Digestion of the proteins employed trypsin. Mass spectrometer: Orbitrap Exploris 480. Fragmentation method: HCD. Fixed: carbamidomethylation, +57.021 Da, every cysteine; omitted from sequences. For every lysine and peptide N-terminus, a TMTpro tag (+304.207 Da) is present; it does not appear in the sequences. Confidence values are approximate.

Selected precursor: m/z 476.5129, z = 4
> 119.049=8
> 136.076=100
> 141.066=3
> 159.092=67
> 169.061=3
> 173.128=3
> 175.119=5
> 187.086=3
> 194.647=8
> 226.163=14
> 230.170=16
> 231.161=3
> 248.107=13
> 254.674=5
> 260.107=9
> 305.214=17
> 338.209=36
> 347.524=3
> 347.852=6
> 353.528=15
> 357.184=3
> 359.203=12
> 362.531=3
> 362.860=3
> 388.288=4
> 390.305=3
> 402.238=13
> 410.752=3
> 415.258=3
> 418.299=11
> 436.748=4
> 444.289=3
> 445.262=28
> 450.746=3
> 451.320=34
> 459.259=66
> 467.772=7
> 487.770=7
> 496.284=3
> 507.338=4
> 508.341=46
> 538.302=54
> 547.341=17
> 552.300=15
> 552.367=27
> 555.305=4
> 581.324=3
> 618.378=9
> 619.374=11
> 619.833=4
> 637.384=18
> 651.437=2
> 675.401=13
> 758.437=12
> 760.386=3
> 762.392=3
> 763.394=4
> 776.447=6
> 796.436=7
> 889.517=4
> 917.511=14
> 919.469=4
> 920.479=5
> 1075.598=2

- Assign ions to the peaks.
  136.076	imm(Y)
159.092	imm(W)
226.163	y1++
231.161	b1++
254.674	y2++
305.214	whole tag
338.209	b3++
402.238	b4++
450.746	b5-NH3++
451.320	y1
459.259	b5++
508.341	y2
552.300	b6++
619.374	y3-H2O
637.384	y3
889.517	a5
917.511	b5

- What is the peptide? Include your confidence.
  RVDQNWYEGK
ID confidence: 99%
Probable co-eluting peptide: LEAGTVTK (3+, m/z 476.30): b2 547.341, y2 552.367, b3 618.378, y3 651.437, b4 675.401, b5 776.447